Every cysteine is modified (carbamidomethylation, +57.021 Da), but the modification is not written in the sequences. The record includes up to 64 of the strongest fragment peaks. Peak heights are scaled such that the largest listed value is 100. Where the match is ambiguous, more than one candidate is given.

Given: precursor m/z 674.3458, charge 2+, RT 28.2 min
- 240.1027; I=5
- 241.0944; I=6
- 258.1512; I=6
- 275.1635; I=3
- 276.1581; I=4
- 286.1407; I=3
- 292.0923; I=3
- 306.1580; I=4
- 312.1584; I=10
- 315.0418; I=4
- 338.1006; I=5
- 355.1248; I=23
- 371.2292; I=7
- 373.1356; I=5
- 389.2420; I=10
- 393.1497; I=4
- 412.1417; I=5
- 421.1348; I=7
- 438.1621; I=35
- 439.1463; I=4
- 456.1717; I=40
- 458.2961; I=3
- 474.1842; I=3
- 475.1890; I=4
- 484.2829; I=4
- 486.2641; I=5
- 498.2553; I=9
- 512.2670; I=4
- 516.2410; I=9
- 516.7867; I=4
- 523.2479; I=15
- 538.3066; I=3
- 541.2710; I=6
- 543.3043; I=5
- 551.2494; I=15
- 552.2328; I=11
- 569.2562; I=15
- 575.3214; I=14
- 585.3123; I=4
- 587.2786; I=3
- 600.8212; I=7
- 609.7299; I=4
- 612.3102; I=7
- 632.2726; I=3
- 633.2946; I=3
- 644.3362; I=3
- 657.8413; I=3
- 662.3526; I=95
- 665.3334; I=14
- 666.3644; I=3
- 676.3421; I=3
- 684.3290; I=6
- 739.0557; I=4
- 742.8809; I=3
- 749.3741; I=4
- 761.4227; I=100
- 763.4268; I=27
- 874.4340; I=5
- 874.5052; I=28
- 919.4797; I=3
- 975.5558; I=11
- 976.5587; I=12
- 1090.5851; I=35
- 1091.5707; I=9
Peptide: EQDTIVSWLEK
Estimated confidence: 99%
PTMs: none; Chemical formula: C60H94N14O21; Monoisotopic mass: 1346.6718 Da; Error: +3.9 ppm; Share of listed intensity explained: 59%; Bond coverage: 8 of 10; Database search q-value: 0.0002; Neutral mass: 1346.677 Da
Assigned peaks: 276.16 = y2 | 389.24 = y3 | 575.32 = y4 | 662.35 = y5 | 761.42 = y6 | 874.51 = y7 | 975.56 = y8 | 1090.59 = y9 | 373.14 = b3 | 474.18 = b4 | 371.23 = y3-H2O | 644.34 = y5-H2O | 600.82 = y10-H2O(2+) | 355.12 = b3-H2O | 456.17 = b4-H2O | 569.26 = b5-H2O | 665.33 = p-H2O(2+) | 976.56 = y8 13C

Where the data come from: The peptides come from proteins digested with trypsin. The experiment used timsTOF Pro as its mass spectrometer.